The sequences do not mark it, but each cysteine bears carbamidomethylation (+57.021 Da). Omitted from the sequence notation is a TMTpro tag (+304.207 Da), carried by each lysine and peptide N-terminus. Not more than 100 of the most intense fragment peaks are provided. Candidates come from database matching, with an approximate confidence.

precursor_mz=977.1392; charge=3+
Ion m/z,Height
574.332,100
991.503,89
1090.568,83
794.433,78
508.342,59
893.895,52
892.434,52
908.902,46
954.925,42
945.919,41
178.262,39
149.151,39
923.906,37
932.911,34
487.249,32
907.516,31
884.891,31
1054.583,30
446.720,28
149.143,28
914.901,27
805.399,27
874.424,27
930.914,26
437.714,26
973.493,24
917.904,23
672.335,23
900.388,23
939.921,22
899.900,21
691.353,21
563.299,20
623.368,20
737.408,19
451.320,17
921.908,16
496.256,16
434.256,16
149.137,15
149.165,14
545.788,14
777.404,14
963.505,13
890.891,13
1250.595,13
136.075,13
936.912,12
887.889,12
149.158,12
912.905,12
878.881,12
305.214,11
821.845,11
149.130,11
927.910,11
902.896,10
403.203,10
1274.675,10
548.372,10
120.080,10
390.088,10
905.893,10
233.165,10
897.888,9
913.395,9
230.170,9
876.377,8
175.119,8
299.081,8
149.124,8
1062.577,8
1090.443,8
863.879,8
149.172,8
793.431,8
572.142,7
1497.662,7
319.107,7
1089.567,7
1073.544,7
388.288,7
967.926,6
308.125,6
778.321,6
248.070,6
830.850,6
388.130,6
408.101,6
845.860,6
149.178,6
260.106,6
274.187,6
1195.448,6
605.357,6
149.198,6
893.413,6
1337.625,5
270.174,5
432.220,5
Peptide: EEQNSVVCSCASGYFLGNDGK [0.99]
Monoisotopic mass: 2928.3879 Da | Precursor error: +2.7 ppm | Cleavages seen: 18 of 20 | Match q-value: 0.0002 | Source protein: Coagulation factor X (F10, O88947) | Location: 142-162 | Organism: Mus musculus | Observed mass: 2928.396 Da
Ion assignments: 120.080 is immonium F; 136.075 is immonium Y; 305.214 is intact tag; 308.125 is int(SGY); 319.107 is int(SCA); 390.088 is int(CSC-H2O); 408.101 is int(CSC); 432.220 is int(FLGN); 434.256 is b1+; 451.320 is y1+; 508.342 is y2+; 563.299 is b2+; 605.357 is y3-H2O+; 623.368 is y3+; 691.353 is b3+; 737.408 is y4+; 777.404 is y5-NH3+; 794.433 is y5+; 805.399 is b4+; 874.424 is b5-H2O+; 892.434 is b5+; 907.516 is y6+; 963.505 is a6+; 973.493 is b6-H2O+; 991.503 is b6+; 1054.583 is y7+; 1062.577 is a7+; 1073.544 is b7-NH3+; 1090.568 is b7+; 1250.595 is b8+; 1274.675 is y9+; 1337.625 is b9+; 1497.662 is b10+

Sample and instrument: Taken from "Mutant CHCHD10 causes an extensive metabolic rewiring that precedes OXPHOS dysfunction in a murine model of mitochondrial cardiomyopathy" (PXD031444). The sample was obtained from Mus musculus. The protease here was trypsin. Precursors were fragmented using HCD; instrument: Orbitrap Fusion Lumos.